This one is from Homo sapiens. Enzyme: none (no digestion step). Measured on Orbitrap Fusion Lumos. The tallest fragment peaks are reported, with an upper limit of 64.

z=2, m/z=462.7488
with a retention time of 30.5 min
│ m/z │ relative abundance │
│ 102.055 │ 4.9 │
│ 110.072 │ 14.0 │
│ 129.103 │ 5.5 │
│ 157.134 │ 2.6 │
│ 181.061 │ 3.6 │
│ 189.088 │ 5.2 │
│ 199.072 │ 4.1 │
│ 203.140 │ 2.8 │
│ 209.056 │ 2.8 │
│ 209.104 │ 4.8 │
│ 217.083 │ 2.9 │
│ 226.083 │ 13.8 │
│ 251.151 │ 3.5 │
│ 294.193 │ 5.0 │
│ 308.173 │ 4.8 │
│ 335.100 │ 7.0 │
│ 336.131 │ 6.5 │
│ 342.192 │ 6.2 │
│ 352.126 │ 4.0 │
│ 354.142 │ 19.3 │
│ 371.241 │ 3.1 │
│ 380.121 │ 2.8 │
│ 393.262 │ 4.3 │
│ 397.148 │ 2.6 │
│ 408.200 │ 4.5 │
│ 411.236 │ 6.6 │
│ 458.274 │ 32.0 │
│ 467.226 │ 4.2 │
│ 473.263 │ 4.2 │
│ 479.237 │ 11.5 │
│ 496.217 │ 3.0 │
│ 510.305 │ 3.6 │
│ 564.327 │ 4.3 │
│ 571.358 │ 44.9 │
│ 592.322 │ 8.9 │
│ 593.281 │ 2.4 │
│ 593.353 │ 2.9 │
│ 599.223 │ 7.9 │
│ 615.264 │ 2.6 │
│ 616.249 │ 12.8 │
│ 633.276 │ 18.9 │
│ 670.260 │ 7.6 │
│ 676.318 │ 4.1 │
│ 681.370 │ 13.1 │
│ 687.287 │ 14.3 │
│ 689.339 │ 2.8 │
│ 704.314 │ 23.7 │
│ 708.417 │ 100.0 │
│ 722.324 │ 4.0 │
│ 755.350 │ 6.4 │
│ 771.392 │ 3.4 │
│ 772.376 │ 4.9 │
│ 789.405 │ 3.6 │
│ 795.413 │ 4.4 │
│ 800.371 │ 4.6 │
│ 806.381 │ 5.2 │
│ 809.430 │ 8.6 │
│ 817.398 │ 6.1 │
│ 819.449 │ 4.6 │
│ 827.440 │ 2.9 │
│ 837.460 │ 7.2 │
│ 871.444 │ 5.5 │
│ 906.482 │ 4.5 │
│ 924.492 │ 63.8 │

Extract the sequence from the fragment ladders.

Precursor m/z = 462.7488, charge = 2+, neutral mass = 923.483 Da.

Series: y; read from: C-terminus; start: water plus a proton (19.018):
y ion 371.241: +352.223 = unidentified residues
y ion 458.274: +87.033 = S
y ion 571.358: +113.084 = L/I
y ion 708.417: +137.059 = H
y ion 837.460: +129.043 = E
Mass difference, last y ion to MH+: 87.03 = S

b series, N-terminal residue first, counted from a proton (1.007):
b2 217.083: +216.076 = tentatively C + L/I, or D + T, or E + S, order unknown
b3 354.142: +137.059 = H
b4 467.226: +113.084 = L/I
b ion 809.430: +342.204 = unidentified residues
Subtracting water and the last b ion from MH+: 97.05 = P

Given the precursor mass, the b ion at 809.430 and the y ion at 371.241 break bonds that are 255.17 apart: tentatively R + V, order unknown

Sequence with mass gaps: SEHLS{255.17}P. Read L as L or I.

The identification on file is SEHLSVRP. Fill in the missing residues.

VR weighs 255.170, for the gap of 255.17.
Peptide mass: 923.482 Da (calculated).

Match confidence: 99%
Explained peaks:
102.055 → immonium E
110.072 → immonium H
189.088 → a2
199.072 → b2-H2O
217.083 → b2
251.151 → internal HL
336.131 → b3-H2O
354.142 → b3
371.241 → y3
458.274 → y4
467.226 → b4
571.358 → y5
708.417 → y6
809.430 → b7
819.449 → y7-H2O
837.460 → y7
924.492 → precursor